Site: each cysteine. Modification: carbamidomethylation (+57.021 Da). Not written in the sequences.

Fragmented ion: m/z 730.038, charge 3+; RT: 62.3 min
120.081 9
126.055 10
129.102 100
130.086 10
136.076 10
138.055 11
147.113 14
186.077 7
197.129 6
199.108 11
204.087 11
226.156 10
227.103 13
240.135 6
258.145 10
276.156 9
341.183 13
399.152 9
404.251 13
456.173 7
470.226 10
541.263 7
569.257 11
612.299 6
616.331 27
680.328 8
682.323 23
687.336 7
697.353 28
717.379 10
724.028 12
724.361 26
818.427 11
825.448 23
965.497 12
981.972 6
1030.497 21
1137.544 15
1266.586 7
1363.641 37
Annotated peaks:
147.11  y1
276.16  y2
404.25  y3
616.33  y5
717.38  y6
818.43  y7
965.50  y8
1137.54  y10
1266.59  y11
1363.64  y12
682.32  y12++
981.97  y17++
1030.50  y18++
687.34  y18+++
226.16  b2
470.23  b4
697.35  b6
825.45  b7
612.30  b11++
129.10  y1-H2O
130.09  y1-NH3
258.15  y2-H2O
227.10  b4-NH3++
680.33  b6-NH3
724.03  precursor-H2O+++
724.36  precursor-NH3+++
199.11  int(TP)
341.18  int(PDK)
399.15  int(PEGD)
456.17  int(PEDN)
569.26  int(PEDNL)
120.08  immonium F
First choice: KPEDNLKPEGDFTTPDKEK
Confidence in the match: 99%
Modified residues: none | Elemental formula: C95H150N24O35 | Share of listed intensity explained: 88% | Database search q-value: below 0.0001 | Observed mass: 2187.092 Da | Order taken from the database: E3-D4, N5-L6, G10-D11, P15-D16

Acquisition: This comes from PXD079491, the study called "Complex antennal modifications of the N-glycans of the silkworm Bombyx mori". This one is from Bombyx mori. Experimental condition: extract: HILIC glycopeptide enrichment, trypsin in-solution digest. Enzymatic digestion was performed using trypsin. MS2 spectra: HCD, acquired on Q Exactive HF.